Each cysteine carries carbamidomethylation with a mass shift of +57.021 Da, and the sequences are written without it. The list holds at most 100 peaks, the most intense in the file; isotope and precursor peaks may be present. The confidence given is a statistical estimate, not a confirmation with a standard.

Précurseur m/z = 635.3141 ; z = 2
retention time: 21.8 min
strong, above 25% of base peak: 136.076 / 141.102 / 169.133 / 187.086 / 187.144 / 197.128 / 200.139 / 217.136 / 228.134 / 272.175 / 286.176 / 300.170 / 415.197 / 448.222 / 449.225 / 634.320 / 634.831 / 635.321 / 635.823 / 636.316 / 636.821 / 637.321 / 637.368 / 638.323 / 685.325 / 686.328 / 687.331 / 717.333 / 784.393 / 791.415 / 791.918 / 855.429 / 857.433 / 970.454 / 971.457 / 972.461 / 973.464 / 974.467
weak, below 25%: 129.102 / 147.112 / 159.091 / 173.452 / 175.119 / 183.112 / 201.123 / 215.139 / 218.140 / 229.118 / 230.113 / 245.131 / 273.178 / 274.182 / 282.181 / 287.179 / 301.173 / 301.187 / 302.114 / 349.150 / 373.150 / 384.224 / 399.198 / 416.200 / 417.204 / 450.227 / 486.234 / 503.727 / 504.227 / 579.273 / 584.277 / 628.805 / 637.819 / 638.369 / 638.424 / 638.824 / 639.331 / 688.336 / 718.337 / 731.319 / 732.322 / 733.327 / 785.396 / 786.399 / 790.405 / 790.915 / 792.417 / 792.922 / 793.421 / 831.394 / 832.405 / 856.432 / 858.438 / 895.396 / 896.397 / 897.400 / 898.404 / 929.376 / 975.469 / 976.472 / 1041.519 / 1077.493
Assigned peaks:
- 129.10: y1-H2O
- 147.11: y1
- 159.09: imm. W
- 272.18: a2
- 273.18: a2 iso1
- 300.17: b2
- 301.17: b2 iso1
- 373.15: internal WDA
- 399.20: y3
- 415.20: b3
- 416.20: b3 iso1
- 486.23: b4
- 584.28: y5
- 685.33: y6
- 686.33: y6 iso1
- 687.33: y6 iso2
- 688.34: y6 iso3
- 784.39: y7
- 785.40: y7 iso1
- 786.40: y7 iso2
- 855.43: y8
- 856.43: y8 iso1
- 857.43: y8 iso2
- 858.44: y8 iso3
- 970.45: y9
- 971.46: y9 iso1
- 972.46: y9 iso2
- 973.46: y9 iso3
Best candidate: LWDAVTGQHDK
Probability: 99%
PTMs: none
Monoisotopic mass: 1268.6149 Da
Precursor error: -1.0 ppm
Bonds covered: 7 of 10
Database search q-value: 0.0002
Protein: Potassium binding protein Kbp (kbp, P0ADE6)
Position in protein: 14-24
Observed mass: 1268.614 Da
Residues the ladder does not order: L1-W2, G7-Q8, H9-D10

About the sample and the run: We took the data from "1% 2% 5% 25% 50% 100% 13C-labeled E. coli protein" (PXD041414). This sample is of Escherichia coli origin. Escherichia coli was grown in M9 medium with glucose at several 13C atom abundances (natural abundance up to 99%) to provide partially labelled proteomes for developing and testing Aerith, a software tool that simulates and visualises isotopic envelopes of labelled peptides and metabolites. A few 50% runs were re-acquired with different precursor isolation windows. Recorded for this sample: material: cells; medium: M9 minimal medium with glucose; extract: TCA-acetone protein extract, FASP tryptic digest; treatment: 13C-glucose labelling; dose: 5% 13C atom abundance. The protease here was trypsin. MS instrument: Orbitrap Fusion | fragmentation: HCD.